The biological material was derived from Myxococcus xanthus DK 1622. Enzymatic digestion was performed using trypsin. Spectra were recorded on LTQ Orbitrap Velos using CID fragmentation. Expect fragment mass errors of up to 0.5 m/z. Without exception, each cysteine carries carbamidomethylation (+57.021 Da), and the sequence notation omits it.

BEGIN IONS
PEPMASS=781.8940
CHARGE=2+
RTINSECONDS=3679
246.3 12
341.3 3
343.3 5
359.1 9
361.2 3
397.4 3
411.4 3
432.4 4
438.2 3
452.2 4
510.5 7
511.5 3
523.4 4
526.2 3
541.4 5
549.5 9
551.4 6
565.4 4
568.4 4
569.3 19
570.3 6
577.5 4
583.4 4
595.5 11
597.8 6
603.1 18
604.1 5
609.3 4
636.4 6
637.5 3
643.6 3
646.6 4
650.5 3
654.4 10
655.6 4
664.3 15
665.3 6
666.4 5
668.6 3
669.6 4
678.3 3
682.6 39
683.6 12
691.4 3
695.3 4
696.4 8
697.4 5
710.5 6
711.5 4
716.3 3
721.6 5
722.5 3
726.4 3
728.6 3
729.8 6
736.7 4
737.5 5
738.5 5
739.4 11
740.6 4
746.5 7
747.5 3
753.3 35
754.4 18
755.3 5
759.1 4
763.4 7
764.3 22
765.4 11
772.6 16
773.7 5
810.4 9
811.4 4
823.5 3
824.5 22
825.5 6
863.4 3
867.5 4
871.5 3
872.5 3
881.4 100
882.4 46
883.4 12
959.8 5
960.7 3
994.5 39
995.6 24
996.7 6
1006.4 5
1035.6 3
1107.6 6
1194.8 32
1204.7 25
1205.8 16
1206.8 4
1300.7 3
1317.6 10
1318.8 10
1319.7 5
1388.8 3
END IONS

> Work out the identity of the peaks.
246.3  y2 +AR
361.2  y3 +D
595.5  y5 +YA
696.4  y6 +T
753.3  y7 +G
824.5  y8 +A
881.4  y9 +G
994.5  y10 +I
1107.6  y11 +I
1204.7  y12 +P
603.1  y12(2+)
359.1  b4
569.3  b6 +PI
682.6  b7 +I
739.4  b8 +G
810.4  b9 +A
867.5  b10 +G
1317.6  b14
678.3  y6-18
863.4  y9-18
438.2  b5-18
664.3  b7-18
654.4  a7
570.3  b6 13C
665.3  b7-18 13C
683.6  b7 13C
754.4  y7 13C
811.4  b9 13C
825.5  y8 13C
882.4  y9 13C
995.6  y10 13C
1205.8  y12 13C
1318.8  b14 13C

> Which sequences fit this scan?
- VGDSPIIGAGTYADAR, probability 99%